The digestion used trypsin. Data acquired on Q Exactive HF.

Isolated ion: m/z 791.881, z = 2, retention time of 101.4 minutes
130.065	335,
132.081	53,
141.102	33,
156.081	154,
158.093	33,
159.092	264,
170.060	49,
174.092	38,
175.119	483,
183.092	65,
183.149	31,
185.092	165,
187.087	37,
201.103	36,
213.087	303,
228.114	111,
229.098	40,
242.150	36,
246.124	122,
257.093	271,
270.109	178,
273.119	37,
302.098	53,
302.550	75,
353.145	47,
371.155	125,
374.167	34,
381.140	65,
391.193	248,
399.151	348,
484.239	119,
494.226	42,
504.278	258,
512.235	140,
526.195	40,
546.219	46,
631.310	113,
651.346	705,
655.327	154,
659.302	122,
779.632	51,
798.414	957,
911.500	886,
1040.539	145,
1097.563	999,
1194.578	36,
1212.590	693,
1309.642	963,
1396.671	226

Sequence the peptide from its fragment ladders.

The precursor ion at m/z 791.881 carries charge 2+, so its neutral mass is 1581.747 Da.

y ladder as read from the C-terminus, with water plus a proton (19.018) as the base:
y1 175.119: +156.101 = R
y3 391.193: +216.074 = a gap that fits D + T, or E + S (order open)
y4 504.278: +113.085 = L/I
y5 651.346: +147.068 = F
y6 798.414: +147.068 = F
y7 911.500: +113.086 = L/I
y8 1040.539: +129.039 = E
y9 1097.563: +57.024 = G
y10 1212.590: +115.027 = D
y11 1309.642: +97.052 = P
y12 1396.671: +87.029 = S
Last y -> MH+ (whole peptide): 186.08 = W

So far the sequence reads WSPDGELFFL<216.074>R, with masses in place of the unread parts. Read L as L or I.

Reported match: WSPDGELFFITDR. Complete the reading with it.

The gap of 216.074 is TD, calculated 216.075.
Its calculated mass is 1581.746 Da, and the precursor gives 1581.747.

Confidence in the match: 99%
Identified fragments: {"158.093": "y1-17", "159.092": "Imm-W", "175.119": "y1", "185.092": "internal SP", "213.087": "internal PD", "246.124": "a2", "270.109": "internal PDG", "273.119": "y2-17", "302.098": "internal DGE", "374.167": "y3-17", "391.193": "y3", "399.151": "internal PDGE", "504.278": "y4", "512.235": "internal PDGEL", "651.346": "y5", "655.327": "y11^2", "659.302": "internal PDGELF", "798.414": "y6", "911.500": "y7", "1040.539": "y8", "1097.563": "y9", "1194.578": "y10-18", "1212.590": "y10", "1309.642": "y11", "1396.671": "y12"}